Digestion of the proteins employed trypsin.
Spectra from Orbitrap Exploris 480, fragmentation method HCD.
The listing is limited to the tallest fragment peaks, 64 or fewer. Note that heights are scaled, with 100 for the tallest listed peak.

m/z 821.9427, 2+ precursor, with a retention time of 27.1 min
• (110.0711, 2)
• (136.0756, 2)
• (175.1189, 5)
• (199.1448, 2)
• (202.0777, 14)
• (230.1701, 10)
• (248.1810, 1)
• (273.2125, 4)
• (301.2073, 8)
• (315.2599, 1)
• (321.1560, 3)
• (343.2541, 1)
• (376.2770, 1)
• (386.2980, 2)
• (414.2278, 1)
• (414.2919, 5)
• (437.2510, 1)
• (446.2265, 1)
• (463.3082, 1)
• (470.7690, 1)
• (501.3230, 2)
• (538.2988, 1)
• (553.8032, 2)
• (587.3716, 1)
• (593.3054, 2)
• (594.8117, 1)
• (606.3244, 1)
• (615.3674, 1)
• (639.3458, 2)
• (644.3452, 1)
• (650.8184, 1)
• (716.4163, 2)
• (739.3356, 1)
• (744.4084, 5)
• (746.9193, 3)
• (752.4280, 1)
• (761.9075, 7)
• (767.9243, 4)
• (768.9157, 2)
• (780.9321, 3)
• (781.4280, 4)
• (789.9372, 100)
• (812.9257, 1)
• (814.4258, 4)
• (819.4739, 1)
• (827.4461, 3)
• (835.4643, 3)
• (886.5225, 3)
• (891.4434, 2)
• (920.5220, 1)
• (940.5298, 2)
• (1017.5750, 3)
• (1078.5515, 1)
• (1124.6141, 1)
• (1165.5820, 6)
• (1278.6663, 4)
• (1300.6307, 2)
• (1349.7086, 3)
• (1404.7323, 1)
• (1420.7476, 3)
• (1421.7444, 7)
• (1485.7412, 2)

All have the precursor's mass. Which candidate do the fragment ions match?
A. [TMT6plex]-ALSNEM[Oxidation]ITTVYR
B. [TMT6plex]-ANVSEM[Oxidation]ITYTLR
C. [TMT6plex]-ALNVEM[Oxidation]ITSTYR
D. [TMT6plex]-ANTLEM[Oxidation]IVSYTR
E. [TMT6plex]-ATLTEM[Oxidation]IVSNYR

Answer: A
The b and y ions that match come to 11 for A, 2 for B, 3 for C, 2 for D and 2 for E.

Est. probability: 0.90
Annotated peaks: p-CH4SO(2+) 789.9372, intact tag 230.1701, b1 301.2073, y10-CH4SO 1165.5820, y1 175.1189, b2 414.2919, b5 744.4084, y11-CH4SO 1278.6663, a1 273.2125, y7-CH4SO 835.4643, y2-NH3 321.1560, b6-CH4SO 827.4461, immonium Y 136.0756, a5 716.4163, b7-CH4SO 940.5298, b3 501.3230, a2 386.2980, y5 639.3458, b6 891.4434, b4 615.3674, y4 538.2988, y6 752.4280, y9-CH4SO 1078.5515, p-H2O(2+) 812.9257, y3 437.2510, a4 587.3716